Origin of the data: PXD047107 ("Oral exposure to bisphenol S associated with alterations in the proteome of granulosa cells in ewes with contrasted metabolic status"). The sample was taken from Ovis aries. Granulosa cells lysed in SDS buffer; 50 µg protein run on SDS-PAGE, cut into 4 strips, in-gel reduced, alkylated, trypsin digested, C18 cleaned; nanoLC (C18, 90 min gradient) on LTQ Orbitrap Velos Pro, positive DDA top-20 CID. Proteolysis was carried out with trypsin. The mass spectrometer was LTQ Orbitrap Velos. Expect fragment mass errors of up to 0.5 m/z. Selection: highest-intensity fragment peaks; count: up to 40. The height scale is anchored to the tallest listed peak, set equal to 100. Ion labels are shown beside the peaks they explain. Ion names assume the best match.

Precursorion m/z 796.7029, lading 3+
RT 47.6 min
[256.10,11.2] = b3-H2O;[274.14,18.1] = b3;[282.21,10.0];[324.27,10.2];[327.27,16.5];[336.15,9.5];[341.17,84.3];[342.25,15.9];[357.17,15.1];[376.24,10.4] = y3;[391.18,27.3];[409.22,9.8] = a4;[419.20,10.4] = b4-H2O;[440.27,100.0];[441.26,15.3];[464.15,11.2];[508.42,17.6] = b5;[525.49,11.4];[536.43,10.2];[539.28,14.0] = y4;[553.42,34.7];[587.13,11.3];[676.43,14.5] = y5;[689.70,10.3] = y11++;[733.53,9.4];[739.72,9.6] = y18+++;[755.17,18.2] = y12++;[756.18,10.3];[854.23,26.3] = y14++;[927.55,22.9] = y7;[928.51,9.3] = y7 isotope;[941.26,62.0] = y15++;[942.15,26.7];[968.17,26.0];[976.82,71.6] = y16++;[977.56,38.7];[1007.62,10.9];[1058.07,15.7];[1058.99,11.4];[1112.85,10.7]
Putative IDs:
* GDTYAC(+71.04)VVMHEALHNHYTQK	0.90
Mods: propionamide on C6; Chemical formula: C103H154N30O32S2; Precursor error: +3.4 ppm; Matched intensity: 38%; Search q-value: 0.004; Measured neutral mass: 2387.087 Da